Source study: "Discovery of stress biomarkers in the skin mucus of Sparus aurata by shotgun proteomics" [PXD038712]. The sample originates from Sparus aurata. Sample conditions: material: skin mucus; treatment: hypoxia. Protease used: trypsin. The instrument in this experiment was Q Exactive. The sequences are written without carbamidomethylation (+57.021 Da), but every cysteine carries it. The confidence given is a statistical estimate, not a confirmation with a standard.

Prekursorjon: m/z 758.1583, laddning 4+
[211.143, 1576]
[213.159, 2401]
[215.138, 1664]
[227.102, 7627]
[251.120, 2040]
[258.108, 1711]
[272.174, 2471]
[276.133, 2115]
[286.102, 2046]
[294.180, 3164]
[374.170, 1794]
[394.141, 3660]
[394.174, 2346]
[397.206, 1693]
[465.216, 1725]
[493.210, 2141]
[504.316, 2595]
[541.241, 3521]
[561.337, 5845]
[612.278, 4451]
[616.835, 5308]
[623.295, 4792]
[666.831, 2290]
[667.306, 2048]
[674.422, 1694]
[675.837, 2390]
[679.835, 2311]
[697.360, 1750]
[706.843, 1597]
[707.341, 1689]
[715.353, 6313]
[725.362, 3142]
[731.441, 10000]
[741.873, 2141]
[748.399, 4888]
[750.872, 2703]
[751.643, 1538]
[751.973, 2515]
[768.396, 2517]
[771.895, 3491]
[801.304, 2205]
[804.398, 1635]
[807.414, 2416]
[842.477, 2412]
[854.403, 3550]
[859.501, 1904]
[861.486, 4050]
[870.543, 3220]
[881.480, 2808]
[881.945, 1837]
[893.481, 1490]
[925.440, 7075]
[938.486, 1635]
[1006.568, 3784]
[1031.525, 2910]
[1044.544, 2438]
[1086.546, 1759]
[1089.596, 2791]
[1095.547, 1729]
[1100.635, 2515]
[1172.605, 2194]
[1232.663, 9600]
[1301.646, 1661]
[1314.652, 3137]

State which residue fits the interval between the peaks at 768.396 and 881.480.
The spacing comes out at 113.084. That corresponds to leucine or isoleucine (L/I), residue mass 113.084.

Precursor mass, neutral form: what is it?
3028.604 Da. Working: subtract the proton mass 1.00728 from the m/z, then multiply by 4.

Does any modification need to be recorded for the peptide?
No reportable modification.

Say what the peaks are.
y7 731.441
y11 1232.663
b12^2 715.353
y5 561.337
y11^2 616.835
y9 1006.568
b13^2 771.895
y2 294.180
b8 881.480
y4 504.316
b7 768.396
b9 1044.544
b14^2 807.414
y8-NH3 842.477
b10 1172.605
y8 859.501
int PEF 374.170
int PSRQDI 697.360
y6 674.422
b12-NH3^2 M+1 707.341
b11 1301.646
b12-NH3^2 706.843

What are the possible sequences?
LAPSRQDIYQEQLAAIPEFQGLGPLFK, 99%

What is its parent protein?
Coatomer subunit gamma (COPG2, A0A671Z1E9), residues 605 to 631.

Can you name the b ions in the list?
b7, b8, b9, b10, b11, b12, b13 and b14.